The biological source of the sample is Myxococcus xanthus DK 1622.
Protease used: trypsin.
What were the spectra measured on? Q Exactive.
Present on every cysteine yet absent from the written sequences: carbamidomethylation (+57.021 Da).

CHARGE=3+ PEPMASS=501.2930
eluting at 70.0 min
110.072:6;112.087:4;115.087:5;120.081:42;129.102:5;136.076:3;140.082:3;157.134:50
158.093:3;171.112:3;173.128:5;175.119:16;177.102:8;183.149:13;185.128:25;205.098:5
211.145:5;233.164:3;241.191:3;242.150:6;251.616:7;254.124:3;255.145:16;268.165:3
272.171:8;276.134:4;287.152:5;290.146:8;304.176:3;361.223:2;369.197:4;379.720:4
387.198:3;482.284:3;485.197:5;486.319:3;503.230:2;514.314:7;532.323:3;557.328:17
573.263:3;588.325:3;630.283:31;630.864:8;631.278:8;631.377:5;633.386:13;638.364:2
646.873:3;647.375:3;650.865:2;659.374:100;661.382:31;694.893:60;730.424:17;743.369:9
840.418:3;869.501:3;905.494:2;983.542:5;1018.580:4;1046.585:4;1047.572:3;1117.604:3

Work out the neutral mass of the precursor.
The neutral mass is 1500.857 Da, from (m/z − 1.00728) × 3.

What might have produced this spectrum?
- LAGFLNRPTFLPR (confidence 0.99)

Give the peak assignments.
y1 = 175.119, y2 = 272.171, y4 = 532.323, y6 = 730.424, y9(2+) = 557.328, y10(2+) = 630.864, y11(2+) = 659.374, y12(2+) = 694.893, b2 = 185.128, b3 = 242.150, b8 = 869.501, y1-NH3 = 158.093, y2-NH3 = 255.145, y8-NH3 = 983.542, y11-NH3(2+) = 650.865, a2 = 157.134, internal GF-CO = 177.102, internal LP-CO = 183.149, internal GF = 205.098, internal LP = 211.145, internal AGF = 276.134, imm(R-NH3) = 112.087, imm(F) = 120.081
Probably co-isolated: FRPLFPLGAPDRD (3+), giving y2 = 290.146, b2 = 304.176, b4 = 514.314, y5 = 573.263, y6 = 630.283, b5 = 661.382, y7 = 743.369, y8 = 840.418